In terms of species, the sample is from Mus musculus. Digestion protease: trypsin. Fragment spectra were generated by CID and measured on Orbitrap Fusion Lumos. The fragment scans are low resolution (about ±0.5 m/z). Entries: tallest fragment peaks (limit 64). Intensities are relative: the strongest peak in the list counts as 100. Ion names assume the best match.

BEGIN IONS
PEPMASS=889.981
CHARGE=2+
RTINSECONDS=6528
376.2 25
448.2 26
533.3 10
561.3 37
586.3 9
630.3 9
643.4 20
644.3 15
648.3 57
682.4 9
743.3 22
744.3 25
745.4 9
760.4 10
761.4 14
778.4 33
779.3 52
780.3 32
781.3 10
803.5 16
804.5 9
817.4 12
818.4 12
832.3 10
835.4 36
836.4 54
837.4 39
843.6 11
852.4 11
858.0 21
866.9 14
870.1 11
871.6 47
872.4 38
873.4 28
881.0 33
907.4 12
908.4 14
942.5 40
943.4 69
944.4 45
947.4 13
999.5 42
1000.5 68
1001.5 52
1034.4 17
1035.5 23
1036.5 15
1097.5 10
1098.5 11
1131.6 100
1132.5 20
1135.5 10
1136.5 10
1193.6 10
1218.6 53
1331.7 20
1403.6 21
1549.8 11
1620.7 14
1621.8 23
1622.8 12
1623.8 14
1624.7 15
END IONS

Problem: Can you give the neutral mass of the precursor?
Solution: In daltons, 1777.947, from (m/z − 1.00728) × 2.

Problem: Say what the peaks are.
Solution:
ion	m/z
y_1	376.2
y_3	586.3
y_4	643.4
y_5	803.5
y_7	947.4
y_8	1034.4
y_9	1131.6
y_10	1218.6
y_11	1331.7
b_2	448.2
b_3	561.3
b_4	648.3
b_5	745.4
b_6	832.3
b_9	1136.5
b_10	1193.6
b_12	1403.6
b_4-H2O	630.3
a_3	533.3
precursor-H2O 2+	881.0
y_5 iso1	804.5
y_9 iso1	1132.5

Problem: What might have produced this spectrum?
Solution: (+229.16)-SMLSPSGSC(+57.02)GPIK(+229.16) (firm, 99%)

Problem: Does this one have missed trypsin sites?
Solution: It has none.

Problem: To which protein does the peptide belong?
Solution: General transcription factor II-I (Gtf2i, Q9ESZ8), residues 207 to 219.

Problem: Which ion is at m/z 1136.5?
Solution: m/z 1136.5 is identified as b_9, representing the first 9 residues (SMLSPSGSC), charge 1+.